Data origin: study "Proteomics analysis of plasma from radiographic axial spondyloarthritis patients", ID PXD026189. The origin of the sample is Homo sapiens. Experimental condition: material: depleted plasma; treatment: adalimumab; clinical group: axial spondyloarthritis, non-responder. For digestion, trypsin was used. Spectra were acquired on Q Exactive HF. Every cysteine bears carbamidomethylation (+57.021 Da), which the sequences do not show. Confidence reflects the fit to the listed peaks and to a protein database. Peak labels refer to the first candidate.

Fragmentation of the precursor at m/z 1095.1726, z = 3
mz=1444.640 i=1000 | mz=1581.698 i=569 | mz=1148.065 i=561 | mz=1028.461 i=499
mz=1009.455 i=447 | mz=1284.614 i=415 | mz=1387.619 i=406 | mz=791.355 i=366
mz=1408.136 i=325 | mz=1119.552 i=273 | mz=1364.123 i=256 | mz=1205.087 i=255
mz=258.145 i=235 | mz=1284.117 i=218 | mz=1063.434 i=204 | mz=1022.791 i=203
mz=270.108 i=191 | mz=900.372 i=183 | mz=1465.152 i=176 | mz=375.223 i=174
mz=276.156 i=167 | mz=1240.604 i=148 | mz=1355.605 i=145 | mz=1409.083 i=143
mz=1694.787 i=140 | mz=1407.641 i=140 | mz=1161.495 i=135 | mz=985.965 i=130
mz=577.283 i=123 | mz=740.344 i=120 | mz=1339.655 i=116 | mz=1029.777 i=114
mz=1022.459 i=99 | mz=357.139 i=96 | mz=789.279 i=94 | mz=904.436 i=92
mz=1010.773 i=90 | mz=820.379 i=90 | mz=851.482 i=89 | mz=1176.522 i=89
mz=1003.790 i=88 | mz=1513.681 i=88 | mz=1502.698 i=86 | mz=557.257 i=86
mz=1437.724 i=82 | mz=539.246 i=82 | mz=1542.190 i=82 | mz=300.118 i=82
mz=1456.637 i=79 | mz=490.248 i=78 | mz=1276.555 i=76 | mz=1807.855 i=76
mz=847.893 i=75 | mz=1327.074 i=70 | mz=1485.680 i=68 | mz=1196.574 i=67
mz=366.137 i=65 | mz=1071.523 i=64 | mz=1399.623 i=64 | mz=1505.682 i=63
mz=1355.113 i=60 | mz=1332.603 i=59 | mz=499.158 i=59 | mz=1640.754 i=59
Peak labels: 276.156 (y2); 375.223 (y3); 490.248 (y4); 577.283 (y5); 740.344 (y6); 900.372 (y7); 1063.434 (y8); 1176.522 (y9); 1387.619 (y11); 1444.640 (y12); 1581.698 (y13); 791.355 (y13^2+); 1694.787 (y14); 847.893 (y14^2+); 1807.855 (y15); 904.436 (y15^2+); 985.965 (y16^2+); 1119.552 (y19^2+); 1148.065 (y20^2+); 1205.087 (y21^2+); 1240.604 (y22^2+); 1284.117 (y23^2+); 1364.123 (y24^2+); 1407.641 (y25^2+); 1465.152 (y26^2+); 1513.681 (y27^2+); 1009.455 (y27^3+); 1542.190 (y28^2+); 1028.461 (y28^3+); 258.145 (b3); 557.257 (b6); 1196.574 (y21-NH3^2+); 1355.113 (y24-H2O^2+); 1355.605 (y24-NH3^2+); 1456.637 (y26-NH3^2+); 539.246 (b6-H2O); 270.108 (GPN(+0.98) internal); 300.118 (PN(+0.98)S internal); 357.139 (GPN(+0.98)S internal); 1284.614 (y23^2+ isotope); 1408.136 (y25^2+ isotope)
Likeliest peptide: SLGPN(+0.98)SCSANGPGLYLIHGPNLYCYSDVEK (prob. 0.95)
Formula: C143H215N37O48S2
Monoisotopic mass: 3282.4962 Da
Matched intensity: 81%
Cleavages seen: 24 of 29
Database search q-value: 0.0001
From protein: Hemopexin (HPX, P02790)
Position in protein: 412-441
Taxon: Homo sapiens
Order not shown by the fragments: S1-L2, P12-L14, P20-N21, E29-K30